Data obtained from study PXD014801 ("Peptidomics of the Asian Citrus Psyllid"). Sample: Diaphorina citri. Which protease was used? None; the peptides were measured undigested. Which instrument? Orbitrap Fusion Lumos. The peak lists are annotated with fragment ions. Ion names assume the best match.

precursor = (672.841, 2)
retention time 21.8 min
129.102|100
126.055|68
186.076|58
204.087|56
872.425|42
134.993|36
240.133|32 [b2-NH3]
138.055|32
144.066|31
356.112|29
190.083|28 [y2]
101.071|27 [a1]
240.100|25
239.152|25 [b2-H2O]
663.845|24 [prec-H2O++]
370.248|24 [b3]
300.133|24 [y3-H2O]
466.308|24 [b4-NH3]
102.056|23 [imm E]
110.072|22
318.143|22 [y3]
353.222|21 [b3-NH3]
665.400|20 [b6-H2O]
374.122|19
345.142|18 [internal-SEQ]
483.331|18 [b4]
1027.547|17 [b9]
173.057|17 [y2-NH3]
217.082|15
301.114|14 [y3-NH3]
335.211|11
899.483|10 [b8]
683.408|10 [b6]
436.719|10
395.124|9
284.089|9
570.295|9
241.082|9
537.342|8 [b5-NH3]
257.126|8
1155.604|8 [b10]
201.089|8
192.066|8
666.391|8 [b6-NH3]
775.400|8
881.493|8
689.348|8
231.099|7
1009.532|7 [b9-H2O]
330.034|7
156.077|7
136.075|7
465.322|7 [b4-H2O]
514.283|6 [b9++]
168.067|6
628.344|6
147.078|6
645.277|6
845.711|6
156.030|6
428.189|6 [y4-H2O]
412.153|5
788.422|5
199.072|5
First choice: QKLLAESEQQNG (0.99)
Formula: C55H93N17O22 | Matched intensity: 38% | Species: Diaphorina citri | Observed mass: 1343.667 Da